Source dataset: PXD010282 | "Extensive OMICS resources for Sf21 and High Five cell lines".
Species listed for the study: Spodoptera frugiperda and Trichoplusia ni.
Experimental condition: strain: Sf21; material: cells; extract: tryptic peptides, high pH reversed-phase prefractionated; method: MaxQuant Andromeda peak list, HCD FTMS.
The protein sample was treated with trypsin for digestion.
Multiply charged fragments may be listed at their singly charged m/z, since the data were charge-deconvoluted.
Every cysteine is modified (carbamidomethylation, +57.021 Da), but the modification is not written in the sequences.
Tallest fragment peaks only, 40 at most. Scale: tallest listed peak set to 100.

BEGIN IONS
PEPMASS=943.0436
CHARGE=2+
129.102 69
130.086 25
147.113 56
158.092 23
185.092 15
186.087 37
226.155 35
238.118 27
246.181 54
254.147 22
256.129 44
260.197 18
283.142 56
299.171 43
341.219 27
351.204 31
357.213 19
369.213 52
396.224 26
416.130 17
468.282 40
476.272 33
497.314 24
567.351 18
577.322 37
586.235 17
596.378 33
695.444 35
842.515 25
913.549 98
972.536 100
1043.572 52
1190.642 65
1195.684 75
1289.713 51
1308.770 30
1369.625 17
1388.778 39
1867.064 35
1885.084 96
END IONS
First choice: KPGTIVVFAPANITTEVK - 0.99
Modifications: none
Chemical formula: C87H145N21O25
Error: +0.3 ppm
Explained intensity: 86%
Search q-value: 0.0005
Measured neutral mass: 1884.073 Da
Cleavage: one end was not made by the enzyme
Residues whose order the peaks leave open: K1-P2, G3-I5, P10-N12, T15-E16
Annotated peaks:
129.102,y1-H2O
130.086,y1-NH3
147.113,y1
158.092,int. AN-CO
186.087,int. AN
226.155,b2
238.118,int. PGT-H2O
246.181,y2
256.129,int. PGT
283.142,int. PAN
299.171,int. ANI
357.213,y3-H2O
369.213,int. PGTI
396.224,int. PANI
468.282,int. PGTIV
476.272,y4
567.351,int. PGTIVV
577.322,y5
596.378,b6
695.444,b7
842.515,b8
913.549,b9
972.536,y9
1043.572,y10
1190.642,y11
1195.684,b12
1289.713,y12
1308.770,b13
1388.778,y13
1885.084,parent